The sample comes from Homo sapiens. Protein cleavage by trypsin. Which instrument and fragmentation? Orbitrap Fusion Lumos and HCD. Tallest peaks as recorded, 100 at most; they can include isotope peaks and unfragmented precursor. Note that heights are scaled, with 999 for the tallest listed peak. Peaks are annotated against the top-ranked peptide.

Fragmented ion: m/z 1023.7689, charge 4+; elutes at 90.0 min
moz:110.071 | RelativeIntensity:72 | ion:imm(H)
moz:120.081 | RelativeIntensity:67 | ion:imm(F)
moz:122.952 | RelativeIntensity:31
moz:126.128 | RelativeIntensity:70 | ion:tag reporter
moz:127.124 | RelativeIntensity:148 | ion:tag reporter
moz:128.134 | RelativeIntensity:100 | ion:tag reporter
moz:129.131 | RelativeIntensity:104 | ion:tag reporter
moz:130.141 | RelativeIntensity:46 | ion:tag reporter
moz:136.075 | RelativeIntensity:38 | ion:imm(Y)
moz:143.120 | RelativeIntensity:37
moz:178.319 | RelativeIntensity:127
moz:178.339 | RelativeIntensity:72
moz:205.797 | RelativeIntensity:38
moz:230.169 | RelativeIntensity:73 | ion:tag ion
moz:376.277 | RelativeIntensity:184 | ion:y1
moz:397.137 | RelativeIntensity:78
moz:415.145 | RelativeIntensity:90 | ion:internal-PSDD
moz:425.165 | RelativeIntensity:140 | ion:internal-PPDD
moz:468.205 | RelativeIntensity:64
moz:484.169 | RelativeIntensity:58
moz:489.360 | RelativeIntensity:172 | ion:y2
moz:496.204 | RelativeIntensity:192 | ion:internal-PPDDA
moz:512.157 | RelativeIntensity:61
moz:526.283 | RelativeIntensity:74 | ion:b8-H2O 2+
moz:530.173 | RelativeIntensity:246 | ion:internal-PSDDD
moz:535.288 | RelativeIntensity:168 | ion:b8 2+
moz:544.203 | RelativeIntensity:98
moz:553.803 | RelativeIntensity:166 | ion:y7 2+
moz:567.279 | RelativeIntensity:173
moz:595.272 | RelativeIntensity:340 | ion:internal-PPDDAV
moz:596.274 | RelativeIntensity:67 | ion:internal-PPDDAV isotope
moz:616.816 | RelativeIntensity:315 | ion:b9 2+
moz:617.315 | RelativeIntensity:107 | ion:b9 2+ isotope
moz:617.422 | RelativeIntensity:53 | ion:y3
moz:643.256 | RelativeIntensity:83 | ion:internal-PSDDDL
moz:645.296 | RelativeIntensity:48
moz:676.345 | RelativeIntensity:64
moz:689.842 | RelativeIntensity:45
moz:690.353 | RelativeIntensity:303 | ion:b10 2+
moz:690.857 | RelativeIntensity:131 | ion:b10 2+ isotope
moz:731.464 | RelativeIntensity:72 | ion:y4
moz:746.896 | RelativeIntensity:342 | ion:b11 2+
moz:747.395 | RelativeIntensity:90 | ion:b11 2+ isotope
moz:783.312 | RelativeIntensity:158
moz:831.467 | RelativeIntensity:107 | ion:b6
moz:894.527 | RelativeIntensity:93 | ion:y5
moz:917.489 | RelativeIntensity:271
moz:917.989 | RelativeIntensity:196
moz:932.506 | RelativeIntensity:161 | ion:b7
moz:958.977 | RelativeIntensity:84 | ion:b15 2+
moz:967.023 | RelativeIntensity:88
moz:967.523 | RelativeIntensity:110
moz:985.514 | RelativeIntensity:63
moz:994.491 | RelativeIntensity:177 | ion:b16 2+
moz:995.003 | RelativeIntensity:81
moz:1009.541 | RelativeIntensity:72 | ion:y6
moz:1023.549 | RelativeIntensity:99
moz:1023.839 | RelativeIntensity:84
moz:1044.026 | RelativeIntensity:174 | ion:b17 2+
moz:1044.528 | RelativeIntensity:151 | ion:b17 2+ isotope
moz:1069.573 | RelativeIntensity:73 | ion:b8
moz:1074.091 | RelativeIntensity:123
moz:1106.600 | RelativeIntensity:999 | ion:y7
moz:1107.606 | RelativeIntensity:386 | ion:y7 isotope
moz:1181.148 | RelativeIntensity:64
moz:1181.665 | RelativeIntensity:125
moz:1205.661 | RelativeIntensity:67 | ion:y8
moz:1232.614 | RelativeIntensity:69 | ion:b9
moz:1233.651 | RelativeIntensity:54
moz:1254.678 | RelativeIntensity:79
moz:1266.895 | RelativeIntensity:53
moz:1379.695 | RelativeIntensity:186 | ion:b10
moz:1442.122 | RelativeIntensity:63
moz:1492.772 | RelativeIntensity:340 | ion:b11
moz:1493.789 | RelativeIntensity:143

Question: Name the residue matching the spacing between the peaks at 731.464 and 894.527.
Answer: Gap 163.063: tyrosine (Y), residue mass 163.063.

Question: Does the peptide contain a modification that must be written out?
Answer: Yes. The peptide carries the following: a TMT 6/10/11-plex tag on the N-terminus and a TMT 6/10/11-plex tag on K33.

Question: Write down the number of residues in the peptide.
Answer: Residue count: 33.

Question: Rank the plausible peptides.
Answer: [+229.1629]-GTNVMVTHYFLPPDDAVPSDDDLGTVPDYNQLK[+229.1629], probability 90%